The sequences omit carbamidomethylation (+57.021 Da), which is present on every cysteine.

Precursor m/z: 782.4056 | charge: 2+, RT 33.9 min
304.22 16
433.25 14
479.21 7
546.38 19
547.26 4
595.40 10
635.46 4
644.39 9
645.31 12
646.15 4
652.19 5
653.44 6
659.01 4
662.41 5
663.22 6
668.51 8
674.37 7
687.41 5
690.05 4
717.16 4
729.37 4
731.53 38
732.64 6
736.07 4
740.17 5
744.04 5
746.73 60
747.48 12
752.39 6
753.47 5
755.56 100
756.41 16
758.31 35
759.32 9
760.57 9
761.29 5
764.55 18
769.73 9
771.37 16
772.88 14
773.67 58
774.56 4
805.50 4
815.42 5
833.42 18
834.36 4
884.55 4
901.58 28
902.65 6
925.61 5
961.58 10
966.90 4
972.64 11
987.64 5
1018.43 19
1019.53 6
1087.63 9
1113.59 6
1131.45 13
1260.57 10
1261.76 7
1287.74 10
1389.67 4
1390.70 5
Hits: {"IYSLDALGGQIEER": "99%"}
Elemental formula: C68H110N18O24
Theoretical neutral mass: 1562.7940 Da
Explained intensity: 53%
Backbone bonds with an ion: 10 of 13
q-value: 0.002
Peak labels:
- 304.22: y2
- 433.25: y3
- 546.38: y4
- 547.26: y4 13C
- 644.39: y12++
- 645.31: b6-H2O
- 646.15: b6-H2O 13C
- 663.22: b6
- 674.37: y5
- 731.53: y6
- 732.64: y6 13C
- 758.31: b7-H2O
- 759.32: b7-H2O 13C
- 771.37: y7-NH3
- 773.67: precursor-H2O++
- 805.50: a8
- 815.42: b8-H2O
- 833.42: b8
- 834.36: b8 13C
- 884.55: y8-NH3
- 901.58: y8
- 902.65: y8 13C
- 972.64: y9
- 1018.43: b10
- 1019.53: b10 13C
- 1087.63: y10
- 1113.59: b11-H2O
- 1131.45: b11
- 1260.57: b12
- 1261.76: b12 13C
- 1287.74: y12
- 1389.67: b13

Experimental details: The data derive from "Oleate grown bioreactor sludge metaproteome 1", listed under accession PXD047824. Recorded for this sample: organism: bioreactor sludge microbial community; material: anaerobic bioreactor sludge; treatment: oleate (C18:1); medium: oleate; extract: SDS-PAGE gel fraction, trypsin digest; method: nanoLC-MS/MS, LTQ-Orbitrap. Protease for the digest: trypsin. Frag. method: CID. Fragment masses are of low resolution, good to about 0.5 m/z.